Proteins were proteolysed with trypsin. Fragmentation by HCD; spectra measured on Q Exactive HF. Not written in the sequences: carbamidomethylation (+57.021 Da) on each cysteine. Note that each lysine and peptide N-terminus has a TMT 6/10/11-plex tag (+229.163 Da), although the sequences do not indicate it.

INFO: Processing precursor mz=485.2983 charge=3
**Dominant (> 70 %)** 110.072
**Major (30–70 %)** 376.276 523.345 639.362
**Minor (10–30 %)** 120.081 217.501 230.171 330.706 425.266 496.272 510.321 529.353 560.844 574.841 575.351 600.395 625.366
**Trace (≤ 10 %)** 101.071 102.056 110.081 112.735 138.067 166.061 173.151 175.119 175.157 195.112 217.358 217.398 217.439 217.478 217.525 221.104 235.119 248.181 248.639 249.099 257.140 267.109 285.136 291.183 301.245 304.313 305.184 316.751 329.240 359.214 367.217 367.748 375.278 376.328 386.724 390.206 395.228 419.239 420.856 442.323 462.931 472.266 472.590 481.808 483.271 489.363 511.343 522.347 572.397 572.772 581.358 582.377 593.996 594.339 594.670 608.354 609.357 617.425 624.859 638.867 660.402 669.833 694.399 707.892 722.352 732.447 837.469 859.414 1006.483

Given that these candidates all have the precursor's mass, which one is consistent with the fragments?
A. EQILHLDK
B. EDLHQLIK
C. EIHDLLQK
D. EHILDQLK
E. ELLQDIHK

EHILDQLK, listed as D. Matches among the b and y ions: 2 for A, 4 for B, 7 for C, 12 for D and 2 for E.

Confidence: almost certain
Ion assignments: 376.276 y1, 489.363 y2, 617.425 y3, 732.447 y4, 359.214 b1, 496.272 b2, 248.639 b2^2, 609.357 b3, 305.184 b3^2, 837.469 b5, 419.239 b5^2, 483.271 b6^2, 600.395 y3-17, 581.358 a3, 101.071 imm Q, 102.056 imm E, 110.072 imm H, 230.171 cleaved tag